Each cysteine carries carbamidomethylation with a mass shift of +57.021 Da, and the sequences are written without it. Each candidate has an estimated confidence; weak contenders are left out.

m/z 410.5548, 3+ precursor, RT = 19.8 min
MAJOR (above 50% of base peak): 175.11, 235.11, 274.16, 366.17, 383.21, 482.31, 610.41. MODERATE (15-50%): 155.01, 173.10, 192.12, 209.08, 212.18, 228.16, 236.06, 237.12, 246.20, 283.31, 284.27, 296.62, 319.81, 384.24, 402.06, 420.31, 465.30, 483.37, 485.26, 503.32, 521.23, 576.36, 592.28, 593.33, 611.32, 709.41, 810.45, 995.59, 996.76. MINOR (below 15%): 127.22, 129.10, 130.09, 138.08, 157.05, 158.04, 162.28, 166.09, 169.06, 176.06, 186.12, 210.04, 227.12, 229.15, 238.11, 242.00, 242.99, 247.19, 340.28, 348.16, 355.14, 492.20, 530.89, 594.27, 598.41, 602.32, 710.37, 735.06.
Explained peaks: 158.04 [y1-NH3], 175.11 [y1], 192.12 [y3(2+)], 228.16 [y2-H2O], 235.11 [b2], 246.20 [y2], 274.16 [b3-H2O], 355.14 [y6(2+)], 383.21 [y3], 420.31 [b5], 465.30 [y4-NH3], 482.31 [y4], 483.37 [y4+i], 521.23 [b6], 593.33 [y5-NH3], 594.27 [y5-NH3+i], 602.32 [b7-H2O], 610.41 [y5], 611.32 [y5+i], 709.41 [y6], 710.37 [y6+i], 810.45 [y7], 995.59 [y10], 996.76 [y10+i]
Interpretation: HPGGATVQVHAR
Certainty: 99%
Lower-ranked matches: none found
Theoretical neutral mass: 1228.6425 Da | Explained intensity: 56% | Bond coverage: 8 of 11 | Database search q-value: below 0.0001 | Neutral mass: 1228.643 Da

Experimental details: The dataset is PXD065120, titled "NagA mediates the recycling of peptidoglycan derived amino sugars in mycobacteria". The origin of the sample is Mycolicibacterium smegmatis. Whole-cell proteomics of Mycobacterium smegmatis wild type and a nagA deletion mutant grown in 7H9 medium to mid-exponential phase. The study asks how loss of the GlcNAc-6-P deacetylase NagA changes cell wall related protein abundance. Sample conditions: material: whole cells; medium: Middlebrook 7H9; time: mid-exponential phase (OD600 0.8); genotype: nagA deletion mutant. Digest: trypsin. Acquired on Orbitrap Fusion. MS2 resolution: low (0.5 m/z tolerance).